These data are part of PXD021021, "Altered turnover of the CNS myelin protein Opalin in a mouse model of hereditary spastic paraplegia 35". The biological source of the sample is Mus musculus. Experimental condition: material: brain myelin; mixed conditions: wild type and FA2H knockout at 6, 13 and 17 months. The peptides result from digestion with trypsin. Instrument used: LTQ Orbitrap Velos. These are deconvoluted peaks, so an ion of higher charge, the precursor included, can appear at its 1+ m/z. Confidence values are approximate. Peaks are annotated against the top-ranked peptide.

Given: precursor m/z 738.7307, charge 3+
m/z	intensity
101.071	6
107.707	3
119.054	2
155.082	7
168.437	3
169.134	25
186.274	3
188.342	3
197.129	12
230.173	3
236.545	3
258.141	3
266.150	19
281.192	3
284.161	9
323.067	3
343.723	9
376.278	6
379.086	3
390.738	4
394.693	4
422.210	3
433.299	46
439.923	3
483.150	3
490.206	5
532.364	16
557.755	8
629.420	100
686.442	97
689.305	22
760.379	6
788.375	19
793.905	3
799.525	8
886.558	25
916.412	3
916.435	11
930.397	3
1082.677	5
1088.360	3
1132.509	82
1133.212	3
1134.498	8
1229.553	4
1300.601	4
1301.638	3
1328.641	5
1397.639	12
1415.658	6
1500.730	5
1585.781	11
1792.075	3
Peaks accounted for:
376.278 y1 +K[TMT6plex]
433.299 y2 +G
532.364 y3 +V
629.420 y4 +P
686.442 y5 +G
343.723 y5++
799.525 y6 +I
886.558 y7 +S
1082.677 y9 +PV
490.206 b4
689.305 b6 +AQ
788.375 b7 +V
394.693 b7++
916.435 b8 +Q
1132.509 b10 +TD
1229.553 b11 +P
1328.641 b12 +V
1415.658 b13 +S
1585.781 b15 +IG
557.755 b10-H2O++
1397.639 b13-H2O
760.379 a7
155.082 GP internal
169.134 PV-CO internal
197.129 PV internal
266.150 PVS-H2O internal
284.161 PVS internal
101.071 imm Q
230.173 cleaved tag
Suggested sequence: RMSDAQVQTDPVSIGPVGK[TMT6plex]
Estimated confidence: secure
PTMs: a TMT 6/10/11-plex tag on K19
Calculated monoisotopic mass: 2213.1677 Da
Precursor error: +1.2 ppm
Explained intensity: 88%
Bond coverage: 13 of 18
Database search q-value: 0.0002
Observed mass: 2213.170 Da
Order not fixed by the main ion series: R1-D4, A5-Q6, T9-D10